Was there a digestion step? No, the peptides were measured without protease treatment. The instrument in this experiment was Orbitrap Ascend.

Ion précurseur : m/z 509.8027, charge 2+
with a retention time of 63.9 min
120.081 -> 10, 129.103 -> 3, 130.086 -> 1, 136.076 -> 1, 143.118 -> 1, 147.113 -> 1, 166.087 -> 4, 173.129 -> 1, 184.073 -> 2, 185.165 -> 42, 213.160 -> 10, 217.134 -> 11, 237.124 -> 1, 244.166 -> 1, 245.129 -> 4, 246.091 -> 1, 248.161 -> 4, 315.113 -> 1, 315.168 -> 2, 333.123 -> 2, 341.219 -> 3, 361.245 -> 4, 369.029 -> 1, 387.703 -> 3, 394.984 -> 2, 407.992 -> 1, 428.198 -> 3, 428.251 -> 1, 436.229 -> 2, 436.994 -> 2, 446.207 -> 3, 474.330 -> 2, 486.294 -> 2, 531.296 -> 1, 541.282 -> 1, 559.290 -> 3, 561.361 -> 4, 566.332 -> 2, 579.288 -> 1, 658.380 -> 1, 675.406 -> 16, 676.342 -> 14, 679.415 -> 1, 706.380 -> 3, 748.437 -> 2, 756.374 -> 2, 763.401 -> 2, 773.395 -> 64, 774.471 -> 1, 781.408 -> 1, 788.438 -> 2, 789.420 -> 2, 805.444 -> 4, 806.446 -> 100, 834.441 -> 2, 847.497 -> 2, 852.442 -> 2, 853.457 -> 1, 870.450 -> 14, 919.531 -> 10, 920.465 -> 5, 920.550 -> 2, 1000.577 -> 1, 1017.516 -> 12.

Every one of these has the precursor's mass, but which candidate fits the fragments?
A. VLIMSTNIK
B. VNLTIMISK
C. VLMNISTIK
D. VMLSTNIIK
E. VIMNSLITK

(E)

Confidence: 99%
Peak annotations:
ion	m/z
y1-H2O	129.103
y1-NH3	130.086
y1	147.113
a2	185.165
b2	213.160
int MN	246.091
y2	248.161
int MNS-H2O	315.113
int NSL	315.168
int MNS	333.123
y3	361.245
int NSLI	428.251
int IMNS	446.207
y4	474.330
y5	561.361
y6-NH3	658.380
y6	675.406
y7-H2O	788.438
y7-NH3	789.420
y7	806.446
y8	919.531